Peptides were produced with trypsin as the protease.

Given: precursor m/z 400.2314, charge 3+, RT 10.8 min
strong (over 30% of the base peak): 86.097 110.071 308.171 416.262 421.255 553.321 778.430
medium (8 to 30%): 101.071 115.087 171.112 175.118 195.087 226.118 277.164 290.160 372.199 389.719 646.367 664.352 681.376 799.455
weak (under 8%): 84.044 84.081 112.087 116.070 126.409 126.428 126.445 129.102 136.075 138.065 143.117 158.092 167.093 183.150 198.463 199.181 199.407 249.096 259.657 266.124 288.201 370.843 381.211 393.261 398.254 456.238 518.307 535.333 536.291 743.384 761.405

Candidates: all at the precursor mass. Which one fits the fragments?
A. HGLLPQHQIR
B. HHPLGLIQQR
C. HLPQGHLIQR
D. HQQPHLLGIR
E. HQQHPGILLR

The answer is A.

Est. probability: 0.99
Peak annotations:
110.071  Imm-H
421.255  b4
553.321  y4
416.262  y3
778.430  y6
308.171  b3
86.097  Imm-L/I
195.087  b2
175.118  y1
646.367  b6
681.376  y5
664.352  y5-NH3
389.719  y6(2+)
277.164  y4(2+)
226.118  int PQ
290.160  b3-H2O
101.071  Imm-Q
171.112  int GL
288.201  y2
266.124  int QH
84.044  Imm-Q-NH3
393.261  a4
143.117  int GL-CO
761.405  y6-NH3
518.307  b5
158.092  y1-NH3
536.291  y4-NH3
167.093  a2
259.657  b5(2+)
112.087  Imm-R-NH3